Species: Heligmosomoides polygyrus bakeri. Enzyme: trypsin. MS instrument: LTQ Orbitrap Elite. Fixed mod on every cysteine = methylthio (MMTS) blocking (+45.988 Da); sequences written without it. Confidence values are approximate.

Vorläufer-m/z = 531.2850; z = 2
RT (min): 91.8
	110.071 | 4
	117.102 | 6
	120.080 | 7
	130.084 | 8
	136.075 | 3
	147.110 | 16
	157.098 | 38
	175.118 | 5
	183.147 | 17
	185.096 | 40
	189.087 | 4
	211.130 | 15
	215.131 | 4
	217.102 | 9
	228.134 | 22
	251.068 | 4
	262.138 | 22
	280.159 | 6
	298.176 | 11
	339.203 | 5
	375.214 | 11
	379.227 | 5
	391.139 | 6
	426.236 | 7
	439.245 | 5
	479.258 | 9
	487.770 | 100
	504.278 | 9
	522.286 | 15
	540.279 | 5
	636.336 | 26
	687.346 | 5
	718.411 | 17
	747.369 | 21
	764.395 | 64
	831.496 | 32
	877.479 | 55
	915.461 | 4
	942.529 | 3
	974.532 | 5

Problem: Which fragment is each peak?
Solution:
120.080 Imm-F
130.084 y1-NH3
157.098 a2
262.138 y2
298.176 b3
339.203 int(PIQ)
426.236 b4
439.245 y7²⁺
479.258 y8-NH3²⁺
487.770 y8²⁺
504.278 y4-H2O
540.279 b5
636.336 y5
687.346 b6
747.369 y6-NH3
764.395 y6
877.479 y7
915.461 b8
974.532 y8

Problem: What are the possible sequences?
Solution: SPIQNFLDK
Confidence: 99%

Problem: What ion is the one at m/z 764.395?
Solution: Peak at m/z 764.395, assigned y6: the last 6 residues (QNFLDK), charge 1+.